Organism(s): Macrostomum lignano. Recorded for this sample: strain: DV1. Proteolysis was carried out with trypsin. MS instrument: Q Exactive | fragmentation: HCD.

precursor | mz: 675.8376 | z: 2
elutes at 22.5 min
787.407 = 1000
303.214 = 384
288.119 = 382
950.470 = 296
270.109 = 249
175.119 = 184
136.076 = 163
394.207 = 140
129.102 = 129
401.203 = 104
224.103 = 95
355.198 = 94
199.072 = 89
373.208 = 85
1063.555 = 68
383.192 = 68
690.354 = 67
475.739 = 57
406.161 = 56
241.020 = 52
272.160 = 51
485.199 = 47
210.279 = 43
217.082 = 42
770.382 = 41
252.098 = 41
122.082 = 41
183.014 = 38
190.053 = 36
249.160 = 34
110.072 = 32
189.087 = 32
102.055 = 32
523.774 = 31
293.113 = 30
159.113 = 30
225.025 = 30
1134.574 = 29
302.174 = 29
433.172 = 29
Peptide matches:
  ESALYPSNADKR (0.99)
Molecular formula: C57H91N17O21; Calculated monoisotopic mass: 1349.6575 Da; Precursor error: +2.3 ppm; Intensity explained: 80%; Backbone bonds with an ion: 7 of 11; Measured neutral mass: 1349.661 Da
Explained peaks: 102.055 = a1; 136.076 = imm Y; 175.119 = y1; 189.087 = a2; 199.072 = b2-H2O; 217.082 = b2; 270.109 = b3-H2O; 272.160 = SAL internal; 288.119 = b3; 303.214 = y2; 373.208 = a4; 383.192 = b4-H2O; 394.207 = y7²⁺; 401.203 = b4; 475.739 = y8²⁺; 485.199 = PSNAD internal; 690.354 = y6; 770.382 = y7-NH3; 787.407 = y7; 950.470 = y8; 1063.555 = y9